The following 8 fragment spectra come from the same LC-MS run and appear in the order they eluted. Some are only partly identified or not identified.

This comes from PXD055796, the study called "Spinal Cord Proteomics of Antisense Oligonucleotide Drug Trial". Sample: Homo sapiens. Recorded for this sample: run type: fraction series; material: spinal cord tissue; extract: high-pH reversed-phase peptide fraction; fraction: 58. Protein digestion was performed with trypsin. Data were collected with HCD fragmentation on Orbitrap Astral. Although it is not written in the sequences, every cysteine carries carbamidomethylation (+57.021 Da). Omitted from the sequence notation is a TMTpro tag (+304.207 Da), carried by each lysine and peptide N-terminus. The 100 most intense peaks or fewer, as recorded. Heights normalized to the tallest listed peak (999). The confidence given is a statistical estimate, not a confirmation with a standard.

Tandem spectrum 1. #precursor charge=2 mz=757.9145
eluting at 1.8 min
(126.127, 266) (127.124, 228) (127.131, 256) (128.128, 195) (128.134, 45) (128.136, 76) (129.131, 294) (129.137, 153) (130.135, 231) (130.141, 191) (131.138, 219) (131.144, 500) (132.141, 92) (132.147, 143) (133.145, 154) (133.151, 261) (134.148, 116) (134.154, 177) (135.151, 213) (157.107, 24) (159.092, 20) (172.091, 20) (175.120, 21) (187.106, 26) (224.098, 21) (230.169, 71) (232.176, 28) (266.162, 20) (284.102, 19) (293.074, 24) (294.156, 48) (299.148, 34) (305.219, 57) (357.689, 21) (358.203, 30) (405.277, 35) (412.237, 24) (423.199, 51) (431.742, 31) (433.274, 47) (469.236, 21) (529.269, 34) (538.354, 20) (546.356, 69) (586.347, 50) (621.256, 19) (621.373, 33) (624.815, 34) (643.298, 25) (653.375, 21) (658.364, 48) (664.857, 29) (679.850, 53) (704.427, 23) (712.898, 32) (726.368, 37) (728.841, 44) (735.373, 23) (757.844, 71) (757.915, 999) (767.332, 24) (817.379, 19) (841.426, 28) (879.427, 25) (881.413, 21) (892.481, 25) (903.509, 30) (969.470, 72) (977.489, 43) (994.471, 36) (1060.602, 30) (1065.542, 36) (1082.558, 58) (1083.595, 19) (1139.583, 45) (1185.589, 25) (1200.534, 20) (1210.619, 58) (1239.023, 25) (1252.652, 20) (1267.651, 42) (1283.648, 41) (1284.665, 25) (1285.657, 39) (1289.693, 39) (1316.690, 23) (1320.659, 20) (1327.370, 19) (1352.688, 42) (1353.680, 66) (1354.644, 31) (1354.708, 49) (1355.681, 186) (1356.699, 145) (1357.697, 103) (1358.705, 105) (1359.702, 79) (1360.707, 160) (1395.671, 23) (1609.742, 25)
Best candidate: QLGAQSPGREPA (0.35)
Peaks accounted for: [(187.11, "y(2)"), (529.27, "y(5)"), (841.43, "y(8)"), (969.47, "y(10)"), (1082.56, "y(11)"), (433.27, "b(1)"), (546.36, "b(2)"), (664.86, "b(10)^2"), (1065.54, "y(11)-NH3"), (586.35, "b(3)-NH3"), (405.28, "a(1)"), (757.92, "precursor^2"), (126.13, "reporter ion"), (127.12, "reporter ion"), (127.13, "reporter ion"), (128.13, "reporter ion"), (128.13, "reporter ion"), (128.14, "reporter ion"), (129.13, "reporter ion"), (129.14, "reporter ion"), (130.14, "reporter ion"), (130.14, "reporter ion"), (131.14, "reporter ion"), (131.14, "reporter ion"), (132.14, "reporter ion"), (132.15, "reporter ion"), (133.15, "reporter ion"), (133.15, "reporter ion"), (134.15, "reporter ion"), (134.15, "reporter ion"), (135.15, "reporter ion")]

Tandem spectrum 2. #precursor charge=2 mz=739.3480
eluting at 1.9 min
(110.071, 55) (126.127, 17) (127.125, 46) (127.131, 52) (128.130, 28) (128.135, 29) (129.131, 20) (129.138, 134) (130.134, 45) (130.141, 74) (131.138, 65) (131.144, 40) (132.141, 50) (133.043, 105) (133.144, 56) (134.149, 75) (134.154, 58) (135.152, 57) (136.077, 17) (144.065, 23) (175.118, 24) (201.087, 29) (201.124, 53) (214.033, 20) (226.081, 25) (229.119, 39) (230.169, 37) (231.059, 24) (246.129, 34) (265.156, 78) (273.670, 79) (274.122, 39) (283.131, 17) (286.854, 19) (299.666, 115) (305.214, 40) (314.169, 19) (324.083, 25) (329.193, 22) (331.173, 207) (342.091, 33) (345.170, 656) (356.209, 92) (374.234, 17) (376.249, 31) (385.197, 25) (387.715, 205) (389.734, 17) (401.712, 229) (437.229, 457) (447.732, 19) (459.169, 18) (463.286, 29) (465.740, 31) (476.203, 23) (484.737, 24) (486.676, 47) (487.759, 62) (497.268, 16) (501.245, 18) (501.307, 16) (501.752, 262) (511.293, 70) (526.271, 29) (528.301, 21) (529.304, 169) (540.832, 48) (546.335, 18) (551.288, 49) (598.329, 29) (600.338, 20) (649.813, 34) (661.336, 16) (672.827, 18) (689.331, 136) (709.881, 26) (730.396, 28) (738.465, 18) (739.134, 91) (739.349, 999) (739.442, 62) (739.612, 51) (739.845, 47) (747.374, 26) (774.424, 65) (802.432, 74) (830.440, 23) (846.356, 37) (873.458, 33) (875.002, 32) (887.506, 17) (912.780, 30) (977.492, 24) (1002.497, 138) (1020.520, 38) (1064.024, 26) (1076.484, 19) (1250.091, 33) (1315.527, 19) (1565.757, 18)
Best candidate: SHCIAEVEND (0.99)
Peaks accounted for: [(476.20, "y(4)"), (529.30, "b(2)"), (689.33, "b(3)"), (802.43, "b(4)"), (873.46, "b(5)"), (437.23, "b(5)^2"), (1002.50, "b(6)"), (501.75, "b(6)^2"), (551.29, "b(7)^2"), (672.83, "b(9)^2"), (231.06, "y(2)-NH3"), (459.17, "y(4)-NH3"), (511.29, "b(2)-H2O"), (501.31, "a(2)"), (661.34, "a(3)"), (774.42, "a(4)"), (739.35, "precursor^2"), (314.17, "IAE internal"), (110.07, "imm H"), (133.04, "imm C(cam)"), (305.21, "intact tag"), (126.13, "reporter ion"), (127.13, "reporter ion"), (127.13, "reporter ion"), (128.13, "reporter ion"), (128.14, "reporter ion"), (129.13, "reporter ion"), (129.14, "reporter ion"), (130.13, "reporter ion"), (130.14, "reporter ion"), (131.14, "reporter ion"), (131.14, "reporter ion"), (132.14, "reporter ion"), (133.14, "reporter ion"), (134.15, "reporter ion"), (134.15, "reporter ion"), (135.15, "reporter ion"), (739.85, "precursor^2 13C")]

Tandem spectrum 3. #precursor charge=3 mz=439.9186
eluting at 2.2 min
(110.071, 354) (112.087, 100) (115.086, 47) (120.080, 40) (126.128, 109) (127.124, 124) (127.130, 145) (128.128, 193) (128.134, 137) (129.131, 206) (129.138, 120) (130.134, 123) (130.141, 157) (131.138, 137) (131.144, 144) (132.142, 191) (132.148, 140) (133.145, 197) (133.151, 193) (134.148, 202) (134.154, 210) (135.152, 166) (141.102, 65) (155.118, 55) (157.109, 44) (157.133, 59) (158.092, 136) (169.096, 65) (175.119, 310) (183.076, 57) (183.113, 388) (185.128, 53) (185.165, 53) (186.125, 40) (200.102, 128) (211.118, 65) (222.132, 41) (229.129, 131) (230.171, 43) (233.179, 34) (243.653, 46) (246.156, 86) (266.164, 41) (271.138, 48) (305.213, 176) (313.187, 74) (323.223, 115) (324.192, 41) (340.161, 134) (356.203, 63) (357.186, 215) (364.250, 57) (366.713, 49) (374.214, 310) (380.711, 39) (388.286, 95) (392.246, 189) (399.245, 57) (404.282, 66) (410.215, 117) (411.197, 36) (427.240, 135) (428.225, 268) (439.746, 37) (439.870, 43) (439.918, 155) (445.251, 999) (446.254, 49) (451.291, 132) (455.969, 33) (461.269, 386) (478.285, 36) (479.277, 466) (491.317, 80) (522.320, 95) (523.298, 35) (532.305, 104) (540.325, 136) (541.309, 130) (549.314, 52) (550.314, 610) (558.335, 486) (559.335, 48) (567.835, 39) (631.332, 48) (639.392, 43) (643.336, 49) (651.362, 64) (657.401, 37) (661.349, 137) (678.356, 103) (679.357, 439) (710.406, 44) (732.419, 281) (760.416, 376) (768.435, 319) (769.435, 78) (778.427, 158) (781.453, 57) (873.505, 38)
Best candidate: unassigned

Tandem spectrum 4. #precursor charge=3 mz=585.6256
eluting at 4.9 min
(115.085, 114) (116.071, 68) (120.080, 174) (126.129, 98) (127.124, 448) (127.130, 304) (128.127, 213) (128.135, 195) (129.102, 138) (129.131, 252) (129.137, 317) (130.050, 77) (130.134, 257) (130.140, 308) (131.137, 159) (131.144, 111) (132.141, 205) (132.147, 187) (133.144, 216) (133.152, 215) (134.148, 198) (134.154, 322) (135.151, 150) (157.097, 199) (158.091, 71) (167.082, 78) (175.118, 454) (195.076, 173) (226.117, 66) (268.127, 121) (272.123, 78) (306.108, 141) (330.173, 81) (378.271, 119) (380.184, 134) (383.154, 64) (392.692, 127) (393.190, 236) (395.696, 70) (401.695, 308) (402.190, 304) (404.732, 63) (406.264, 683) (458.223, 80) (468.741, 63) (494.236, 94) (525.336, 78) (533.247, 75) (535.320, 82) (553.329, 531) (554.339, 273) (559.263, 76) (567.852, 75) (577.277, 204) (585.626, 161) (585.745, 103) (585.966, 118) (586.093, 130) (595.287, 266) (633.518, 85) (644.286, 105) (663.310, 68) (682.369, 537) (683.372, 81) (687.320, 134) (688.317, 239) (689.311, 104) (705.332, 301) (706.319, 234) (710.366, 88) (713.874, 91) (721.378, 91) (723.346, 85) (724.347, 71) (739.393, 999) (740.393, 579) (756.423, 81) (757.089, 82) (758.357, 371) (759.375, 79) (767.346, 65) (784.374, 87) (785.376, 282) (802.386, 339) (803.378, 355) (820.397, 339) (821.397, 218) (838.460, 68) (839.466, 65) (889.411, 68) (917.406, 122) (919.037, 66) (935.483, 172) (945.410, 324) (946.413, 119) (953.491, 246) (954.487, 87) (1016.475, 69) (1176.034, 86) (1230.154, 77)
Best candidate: unidentified

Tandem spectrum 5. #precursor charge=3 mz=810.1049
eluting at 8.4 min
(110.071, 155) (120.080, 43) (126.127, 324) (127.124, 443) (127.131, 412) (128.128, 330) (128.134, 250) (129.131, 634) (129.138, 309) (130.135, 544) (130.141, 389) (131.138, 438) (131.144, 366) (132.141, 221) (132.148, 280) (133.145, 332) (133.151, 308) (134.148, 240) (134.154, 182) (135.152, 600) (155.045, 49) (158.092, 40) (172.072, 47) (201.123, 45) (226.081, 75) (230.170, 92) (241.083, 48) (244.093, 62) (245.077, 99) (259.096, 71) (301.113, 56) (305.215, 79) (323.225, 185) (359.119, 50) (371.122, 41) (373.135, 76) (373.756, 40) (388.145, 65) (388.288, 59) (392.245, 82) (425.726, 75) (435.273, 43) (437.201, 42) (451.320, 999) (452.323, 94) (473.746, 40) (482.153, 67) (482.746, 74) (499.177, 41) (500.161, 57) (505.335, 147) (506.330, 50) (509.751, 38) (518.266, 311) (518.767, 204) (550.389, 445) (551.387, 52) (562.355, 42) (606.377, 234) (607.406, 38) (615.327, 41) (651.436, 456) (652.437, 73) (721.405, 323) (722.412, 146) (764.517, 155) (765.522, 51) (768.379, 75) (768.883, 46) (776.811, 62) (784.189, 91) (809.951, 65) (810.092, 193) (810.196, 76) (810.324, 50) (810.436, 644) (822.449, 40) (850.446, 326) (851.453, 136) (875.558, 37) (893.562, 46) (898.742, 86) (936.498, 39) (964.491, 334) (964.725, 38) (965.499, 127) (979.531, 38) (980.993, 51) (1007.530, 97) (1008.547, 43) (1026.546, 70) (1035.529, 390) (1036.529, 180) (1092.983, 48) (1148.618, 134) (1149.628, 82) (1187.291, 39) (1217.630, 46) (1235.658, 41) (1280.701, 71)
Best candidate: SLTDENALSGNEELTVK (0.99)
Peaks accounted for: [(451.32, "y(1)"), (550.39, "y(2)"), (651.44, "y(3)"), (764.52, "y(4)"), (893.56, "y(5)"), (1280.70, "y(9)"), (392.25, "b(1)"), (505.34, "b(2)"), (606.38, "b(3)"), (721.41, "b(4)"), (850.45, "b(5)"), (964.49, "b(6)"), (1035.53, "b(7)"), (1148.62, "b(8)"), (373.76, "y(4)-H2O^2"), (875.56, "y(5)-H2O"), (1217.63, "b(9)-H2O"), (822.45, "a(5)"), (936.50, "a(6)"), (1007.53, "a(7)"), (172.07, "GN internal"), (201.12, "LS internal"), (226.08, "EN-H2O internal"), (244.09, "EN internal"), (245.08, "DE internal"), (301.11, "GNE internal"), (359.12, "DEN internal"), (373.14, "NEE internal"), (388.15, "SGNE internal"), (305.22, "intact tag"), (126.13, "reporter ion"), (127.12, "reporter ion"), (127.13, "reporter ion"), (128.13, "reporter ion"), (128.13, "reporter ion"), (129.13, "reporter ion"), (129.14, "reporter ion"), (130.14, "reporter ion"), (130.14, "reporter ion"), (131.14, "reporter ion"), (131.14, "reporter ion"), (132.14, "reporter ion"), (132.15, "reporter ion"), (133.15, "reporter ion"), (133.15, "reporter ion"), (134.15, "reporter ion"), (134.15, "reporter ion"), (135.15, "reporter ion"), (452.32, "y(1) 13C"), (652.44, "y(3) 13C"), (722.41, "b(4) 13C"), (765.52, "y(4) 13C"), (851.45, "b(5) 13C"), (965.50, "b(6) 13C"), (1036.53, "b(7) 13C"), (1149.63, "b(8) 13C")]

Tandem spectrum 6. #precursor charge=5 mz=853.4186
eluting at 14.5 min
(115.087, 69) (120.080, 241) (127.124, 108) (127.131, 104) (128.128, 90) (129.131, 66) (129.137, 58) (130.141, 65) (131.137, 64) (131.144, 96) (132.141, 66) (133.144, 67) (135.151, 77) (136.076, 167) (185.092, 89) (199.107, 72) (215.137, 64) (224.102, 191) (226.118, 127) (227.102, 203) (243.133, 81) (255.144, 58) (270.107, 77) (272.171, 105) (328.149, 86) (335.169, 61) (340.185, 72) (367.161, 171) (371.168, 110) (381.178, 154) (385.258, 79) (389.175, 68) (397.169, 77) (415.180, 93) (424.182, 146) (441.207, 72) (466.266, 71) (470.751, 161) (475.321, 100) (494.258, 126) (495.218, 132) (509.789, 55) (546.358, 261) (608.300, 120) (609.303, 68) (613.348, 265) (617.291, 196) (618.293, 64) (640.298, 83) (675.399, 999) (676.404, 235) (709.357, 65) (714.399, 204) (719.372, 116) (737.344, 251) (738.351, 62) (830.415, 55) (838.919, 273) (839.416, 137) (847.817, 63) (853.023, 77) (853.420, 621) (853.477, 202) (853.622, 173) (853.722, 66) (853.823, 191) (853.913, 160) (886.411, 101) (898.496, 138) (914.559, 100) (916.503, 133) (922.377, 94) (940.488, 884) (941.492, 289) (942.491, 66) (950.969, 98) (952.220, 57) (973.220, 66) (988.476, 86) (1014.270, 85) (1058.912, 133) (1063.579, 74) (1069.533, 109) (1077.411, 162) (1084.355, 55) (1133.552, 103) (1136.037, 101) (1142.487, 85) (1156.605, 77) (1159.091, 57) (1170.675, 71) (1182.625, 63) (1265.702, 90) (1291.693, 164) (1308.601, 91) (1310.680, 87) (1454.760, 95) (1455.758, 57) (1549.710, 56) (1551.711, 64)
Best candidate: GLAEPGSFLDYPSTEPQPGPELPPGDGALEPETPMLPR (0.90)
Peaks accounted for: [(272.17, "y(2)"), (385.26, "y(3)"), (613.35, "y(5)"), (714.40, "y(6)"), (940.49, "y(8)"), (470.75, "y(8)^2"), (1069.53, "y(9)"), (1182.63, "y(10)"), (1310.68, "y(12)"), (838.92, "y(16)^2"), (475.32, "b(2)"), (546.36, "b(3)"), (675.40, "b(4)"), (916.50, "b(7)"), (1063.58, "b(8)"), (1291.69, "b(10)"), (1454.76, "b(11)"), (255.14, "y(2)-NH3"), (830.42, "y(16)-NH3^2"), (950.97, "y(18)-H2O^2"), (898.50, "b(7)-H2O"), (185.09, "PS internal"), (199.11, "TP internal"), (215.14, "EL-CO internal"), (226.12, "PQ internal"), (227.10, "EP internal"), (243.13, "EL internal"), (270.11, "PGD internal"), (328.15, "TEP internal"), (340.19, "PEL internal"), (367.16, "PPGD internal"), (381.18, "PGPE internal"), (415.18, "PSTE internal"), (424.18, "PPGDG internal"), (494.26, "PGPEL internal"), (495.22, "PPGDGA internal"), (617.29, "PGSFLD internal"), (640.30, "PSTEPQ internal"), (120.08, "imm F"), (136.08, "imm Y"), (127.12, "reporter ion"), (127.13, "reporter ion"), (128.13, "reporter ion"), (129.13, "reporter ion"), (129.14, "reporter ion"), (130.14, "reporter ion"), (131.14, "reporter ion"), (131.14, "reporter ion"), (132.14, "reporter ion"), (133.14, "reporter ion"), (135.15, "reporter ion"), (618.29, "PGSFLD internal 13C"), (676.40, "b(4) 13C"), (839.42, "y(16)^2 13C"), (941.49, "y(8) 13C"), (942.49, "y(8) 13C2"), (1455.76, "b(11) 13C")]

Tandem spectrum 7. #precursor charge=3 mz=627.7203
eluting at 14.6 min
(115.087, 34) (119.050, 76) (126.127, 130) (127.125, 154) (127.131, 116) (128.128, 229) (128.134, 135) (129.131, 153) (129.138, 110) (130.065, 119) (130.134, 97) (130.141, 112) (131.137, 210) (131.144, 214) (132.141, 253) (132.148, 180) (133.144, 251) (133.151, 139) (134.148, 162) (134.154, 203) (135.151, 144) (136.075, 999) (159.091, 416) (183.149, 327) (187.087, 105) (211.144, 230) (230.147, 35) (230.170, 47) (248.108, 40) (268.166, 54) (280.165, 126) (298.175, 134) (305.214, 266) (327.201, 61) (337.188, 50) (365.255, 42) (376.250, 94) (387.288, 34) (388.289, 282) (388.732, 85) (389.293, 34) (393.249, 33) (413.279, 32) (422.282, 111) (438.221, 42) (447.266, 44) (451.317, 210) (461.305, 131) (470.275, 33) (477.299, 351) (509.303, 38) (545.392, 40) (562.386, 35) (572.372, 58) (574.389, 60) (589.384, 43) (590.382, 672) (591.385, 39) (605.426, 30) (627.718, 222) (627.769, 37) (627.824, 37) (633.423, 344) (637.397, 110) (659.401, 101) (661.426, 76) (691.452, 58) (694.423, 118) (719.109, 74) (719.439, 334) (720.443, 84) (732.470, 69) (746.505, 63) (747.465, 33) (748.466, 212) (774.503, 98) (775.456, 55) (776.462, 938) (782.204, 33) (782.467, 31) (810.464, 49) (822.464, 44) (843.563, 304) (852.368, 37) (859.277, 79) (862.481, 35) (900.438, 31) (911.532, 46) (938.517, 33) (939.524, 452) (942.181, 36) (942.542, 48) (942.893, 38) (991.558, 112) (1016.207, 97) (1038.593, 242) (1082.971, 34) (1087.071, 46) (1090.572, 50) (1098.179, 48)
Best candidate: ATLWYVPLS[Dehydrated]LK (0.90)
Peaks accounted for: [(451.32, "y(1)"), (633.42, "y(3)"), (746.51, "y(4)"), (843.56, "y(5)"), (422.28, "y(5)^2"), (376.25, "b(1)"), (477.30, "b(2)"), (590.38, "b(3)"), (776.46, "b(4)"), (939.52, "b(5)"), (1038.59, "b(6)"), (413.28, "y(5)-H2O^2"), (694.42, "y(9)-NH3^2"), (572.37, "b(3)-H2O"), (562.39, "a(3)"), (748.47, "a(4)"), (911.53, "a(5)"), (627.72, "precursor^3"), (183.15, "PL-CO internal"), (211.14, "PL internal"), (280.17, "PLS[Dehydrated] internal"), (393.25, "PLS[Dehydrated]L internal"), (136.08, "imm Y"), (159.09, "imm W"), (305.21, "intact tag"), (126.13, "reporter ion"), (127.13, "reporter ion"), (127.13, "reporter ion"), (128.13, "reporter ion"), (128.13, "reporter ion"), (129.13, "reporter ion"), (129.14, "reporter ion"), (130.13, "reporter ion"), (130.14, "reporter ion"), (131.14, "reporter ion"), (131.14, "reporter ion"), (132.14, "reporter ion"), (132.15, "reporter ion"), (133.14, "reporter ion"), (133.15, "reporter ion"), (134.15, "reporter ion"), (134.15, "reporter ion"), (135.15, "reporter ion"), (591.39, "b(3) 13C")]

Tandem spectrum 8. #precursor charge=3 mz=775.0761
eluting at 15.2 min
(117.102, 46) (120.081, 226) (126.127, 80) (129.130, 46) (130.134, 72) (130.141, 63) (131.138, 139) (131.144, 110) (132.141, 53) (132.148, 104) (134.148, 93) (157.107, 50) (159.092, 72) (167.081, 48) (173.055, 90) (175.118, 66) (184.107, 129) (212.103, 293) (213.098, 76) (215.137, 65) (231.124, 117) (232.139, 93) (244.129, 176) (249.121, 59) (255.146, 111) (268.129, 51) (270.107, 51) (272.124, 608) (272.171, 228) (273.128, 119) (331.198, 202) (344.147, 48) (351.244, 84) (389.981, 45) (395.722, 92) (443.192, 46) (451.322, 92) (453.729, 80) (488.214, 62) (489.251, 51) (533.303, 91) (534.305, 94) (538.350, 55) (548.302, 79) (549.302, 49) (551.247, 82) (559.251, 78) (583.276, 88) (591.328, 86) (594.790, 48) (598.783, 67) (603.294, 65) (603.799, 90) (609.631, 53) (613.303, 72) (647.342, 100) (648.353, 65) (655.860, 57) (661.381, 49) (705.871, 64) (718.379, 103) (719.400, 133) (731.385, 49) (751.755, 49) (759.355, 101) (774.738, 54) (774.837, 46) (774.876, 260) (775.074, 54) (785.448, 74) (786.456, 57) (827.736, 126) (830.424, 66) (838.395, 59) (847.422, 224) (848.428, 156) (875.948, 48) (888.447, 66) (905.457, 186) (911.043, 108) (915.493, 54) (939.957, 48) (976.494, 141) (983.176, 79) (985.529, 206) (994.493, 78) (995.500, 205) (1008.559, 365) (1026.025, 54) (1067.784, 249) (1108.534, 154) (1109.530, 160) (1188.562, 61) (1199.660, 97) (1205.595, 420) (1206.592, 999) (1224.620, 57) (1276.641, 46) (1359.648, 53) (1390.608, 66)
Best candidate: ENLEDAFTIAETELGIPR isolated at M+1 (0.99)
Peaks accounted for: [(175.12, "y(1)"), (272.17, "y(2)"), (785.45, "y(7)"), (985.53, "y(9)"), (1199.66, "y(11)"), (548.30, "b(2)"), (661.38, "b(3)"), (905.46, "b(5)"), (976.49, "b(6)"), (1224.62, "b(8)"), (157.11, "y(1)-H2O"), (255.15, "y(2)-NH3"), (591.33, "y(11)-H2O^2"), (1206.59, "b(8)-H2O"), (774.74, "precursor^3"), (120.08, "imm F"), (126.13, "reporter ion"), (129.13, "reporter ion"), (130.13, "reporter ion"), (130.14, "reporter ion"), (131.14, "reporter ion"), (131.14, "reporter ion"), (132.14, "reporter ion"), (132.15, "reporter ion"), (134.15, "reporter ion"), (549.30, "b(2) 13C"), (775.07, "precursor^3 13C"), (786.46, "y(7) 13C")]